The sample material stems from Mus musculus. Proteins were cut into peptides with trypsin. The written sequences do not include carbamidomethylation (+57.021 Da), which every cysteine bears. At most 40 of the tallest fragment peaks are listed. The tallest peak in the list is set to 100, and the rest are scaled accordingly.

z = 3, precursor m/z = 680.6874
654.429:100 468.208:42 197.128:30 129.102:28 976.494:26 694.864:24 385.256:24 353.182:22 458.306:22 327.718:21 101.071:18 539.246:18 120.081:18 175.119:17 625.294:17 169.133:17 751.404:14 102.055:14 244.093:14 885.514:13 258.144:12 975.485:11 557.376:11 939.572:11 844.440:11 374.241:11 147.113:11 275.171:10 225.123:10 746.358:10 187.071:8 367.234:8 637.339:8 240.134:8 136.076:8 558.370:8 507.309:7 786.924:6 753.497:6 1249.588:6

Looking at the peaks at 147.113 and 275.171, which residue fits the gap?
With a residue mass of 128.059, glutamine (Q) matches the gap of 128.058.

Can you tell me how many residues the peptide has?
18 residues.

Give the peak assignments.
147.11 y1+, 275.17 y2+, 374.24 y3+, 885.51 y8+, 507.31 y9++, 694.86 y12++, 751.40 y13++, 786.92 y14++, 844.44 y15++, 225.12 b2+, 353.18 b3+, 468.21 b4+, 539.25 b5+, 129.10 y1-H2O+, 258.14 y2-NH3+, 197.13 a2+, 101.07 Q immonium, 102.06 E immonium

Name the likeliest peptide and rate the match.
{"[Gln->pyro-Glu]-QIQDAIDMEKAQQALVQK": "99%"}
Likely also present: KTFSHELSDFGLESTTGEVPVVAIR, 4+, precursor 680.60. Ions: 175.12 y1+, 458.31 y4+, 557.38 y5+, 654.43 y6+, 753.50 y7+, 1249.59 b11+